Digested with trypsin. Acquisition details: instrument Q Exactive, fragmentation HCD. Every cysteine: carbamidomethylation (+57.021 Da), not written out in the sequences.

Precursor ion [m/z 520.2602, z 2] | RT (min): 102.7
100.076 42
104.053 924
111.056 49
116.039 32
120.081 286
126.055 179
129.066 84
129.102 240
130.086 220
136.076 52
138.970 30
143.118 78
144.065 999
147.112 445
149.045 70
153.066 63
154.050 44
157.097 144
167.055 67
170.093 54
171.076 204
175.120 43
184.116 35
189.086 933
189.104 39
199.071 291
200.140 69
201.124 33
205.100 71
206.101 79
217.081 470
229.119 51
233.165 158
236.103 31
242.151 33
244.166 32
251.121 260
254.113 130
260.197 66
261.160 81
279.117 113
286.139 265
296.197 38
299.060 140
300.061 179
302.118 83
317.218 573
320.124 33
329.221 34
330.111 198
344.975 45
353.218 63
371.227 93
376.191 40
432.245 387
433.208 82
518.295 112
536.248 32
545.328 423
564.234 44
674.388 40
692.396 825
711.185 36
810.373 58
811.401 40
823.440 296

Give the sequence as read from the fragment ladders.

Precursor neutral mass is 1038.506 Da (m/z 520.2602, charge state 2+).

Reading from the C-terminal end, the y series starts at water plus a proton (19.018):
y1 147.112: +128.094 = K
y2 260.197: +113.085 = L/I
y3 317.218: +57.021 = G
y4 432.245: +115.027 = D
y5 545.328: +113.083 = L/I
y6 692.396: +147.068 = F
y7 823.440: +131.044 = M
Interval from the last y ion to the full peptide (MH+): 216.07 = a gap that could be D + T, or E + S

Reading, N- to C-terminus: <gap 216.07>MFLDGLK (unresolved stretches are given as masses). Each L may be isoleucine.

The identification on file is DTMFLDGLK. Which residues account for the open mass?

Gap 216.07 -> DT (216.075)
The whole peptide comes to 1038.506 Da, against 1038.506 measured.

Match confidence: near certain
Fragment annotation:
- y1, 147.112
- y2, 260.197
- y3, 317.218
- y4, 432.245
- y5, 545.328
- y6, 692.396
- y7, 823.440
- b2, 217.081
- y1-H2O, 129.102
- y1-NH3, 130.086
- y6-H2O, 674.388
- b2-H2O, 199.071
- b3-H2O, 330.111
- a2, 189.086
- a3, 320.124
- internal LD-CO, 201.124
- internal LD, 229.119
- internal FL-CO, 233.165
- internal MF-CO, 251.121
- internal FL, 261.160
- internal MF, 279.117
- internal LDG, 286.139
- internal FLDG, 433.208
- imm(M), 104.053
- imm(F), 120.081